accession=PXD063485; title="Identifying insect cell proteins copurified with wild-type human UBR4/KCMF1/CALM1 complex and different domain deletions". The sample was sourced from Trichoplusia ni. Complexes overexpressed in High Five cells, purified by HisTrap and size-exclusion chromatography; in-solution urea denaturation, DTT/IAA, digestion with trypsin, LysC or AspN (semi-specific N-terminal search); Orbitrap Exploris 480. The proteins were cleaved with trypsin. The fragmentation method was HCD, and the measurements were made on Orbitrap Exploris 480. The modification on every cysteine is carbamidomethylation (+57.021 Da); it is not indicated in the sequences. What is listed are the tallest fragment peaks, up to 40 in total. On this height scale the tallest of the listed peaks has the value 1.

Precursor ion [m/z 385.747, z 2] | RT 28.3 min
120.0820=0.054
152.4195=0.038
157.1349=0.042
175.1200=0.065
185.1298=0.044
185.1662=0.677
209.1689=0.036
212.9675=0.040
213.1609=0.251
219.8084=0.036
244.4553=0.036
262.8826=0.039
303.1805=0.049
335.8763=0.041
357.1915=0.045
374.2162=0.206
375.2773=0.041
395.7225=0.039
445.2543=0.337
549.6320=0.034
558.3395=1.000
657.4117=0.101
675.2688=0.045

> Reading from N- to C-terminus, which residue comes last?
Arginine [R].

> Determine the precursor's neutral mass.
With 1.00728 as the proton mass, (m/z − 1.00728) × 2 = 769.479 Da.

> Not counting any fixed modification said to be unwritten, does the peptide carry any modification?
No, none to report.

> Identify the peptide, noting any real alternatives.
LVLAAGAR
Confidence: 0.99

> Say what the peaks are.
- 558.3395: y6
- 185.1662: a2
- 445.2543: y5
- 213.1609: b2
- 374.2162: y4
- 657.4117: y7
- 175.1200: y1
- 303.1805: y3
- 357.1915: y4-NH3
- 185.1298: internal LA
- 157.1349: internal LA-CO

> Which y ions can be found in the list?
y1, y3, y4, y5, y6 and y7.

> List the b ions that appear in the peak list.
b2.

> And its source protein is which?
Translation initiation factor eIF2B subunit beta (LOC113492244, A0A7E5VAX0), residues 114 to 121.